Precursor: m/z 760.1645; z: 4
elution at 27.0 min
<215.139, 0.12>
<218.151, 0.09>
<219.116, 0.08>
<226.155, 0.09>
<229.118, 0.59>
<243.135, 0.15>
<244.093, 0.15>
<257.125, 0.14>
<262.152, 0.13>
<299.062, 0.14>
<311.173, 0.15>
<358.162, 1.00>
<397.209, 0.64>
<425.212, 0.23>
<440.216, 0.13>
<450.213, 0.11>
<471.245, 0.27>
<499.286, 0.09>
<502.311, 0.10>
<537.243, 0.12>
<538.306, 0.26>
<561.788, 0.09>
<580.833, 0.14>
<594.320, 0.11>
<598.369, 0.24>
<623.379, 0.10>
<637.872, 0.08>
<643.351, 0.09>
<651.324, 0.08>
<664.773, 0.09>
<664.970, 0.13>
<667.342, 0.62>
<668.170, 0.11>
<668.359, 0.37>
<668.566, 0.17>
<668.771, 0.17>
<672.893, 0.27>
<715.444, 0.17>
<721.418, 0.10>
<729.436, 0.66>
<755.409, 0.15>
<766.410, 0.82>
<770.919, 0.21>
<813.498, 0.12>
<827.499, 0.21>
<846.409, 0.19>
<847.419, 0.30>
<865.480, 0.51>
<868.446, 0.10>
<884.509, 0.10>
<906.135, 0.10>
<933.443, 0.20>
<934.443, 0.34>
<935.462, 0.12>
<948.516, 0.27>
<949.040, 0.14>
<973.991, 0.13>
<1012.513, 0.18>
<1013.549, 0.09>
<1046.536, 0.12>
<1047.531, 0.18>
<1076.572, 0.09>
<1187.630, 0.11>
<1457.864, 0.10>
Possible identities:
* GTVRALPAKEHIALPVNEQM[Oxidation]VVELYSR selected as M+1 (75%)
* GTVRALPAKEHIALPVNEQ[Deamidated]M[Oxidation]VVELYSR (15%)
Taxon: Nitrospira moscoviensis
Identified fragments under the best match: 766.41 (y6); 729.44 (b14²⁺); 667.34 (y5); 865.48 (y7); 672.89 (b13²⁺); 948.52 (y8-CH4SO); 538.31 (y4); 598.37 (b6); 425.21 (y3); 827.50 (b16²⁺); 1012.51 (y8); 311.17 (int PVN); 755.41 (prec-H2O⁴⁺); 949.04 (b18²⁺); 580.83 (b11²⁺); 262.15 (y2); 440.22 (int PVNE); 884.51 (b17²⁺); 1457.86 (b14); 1076.57 (y9-CH4SO); 561.79 (y9-H2O²⁺)

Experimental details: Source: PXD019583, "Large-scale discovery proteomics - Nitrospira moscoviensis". The specimen is from Nitrospira moscoviensis. Sample conditions: strain: M-1; genome: NZ_CP011801.1; material: cells; medium: NOB mineral salts medium with nitrite; setting: membrane bioreactor, steady state; extract: membrane protein fraction (DDM solubilised). Protease: trypsin. The mass spectrometer was Q Exactive.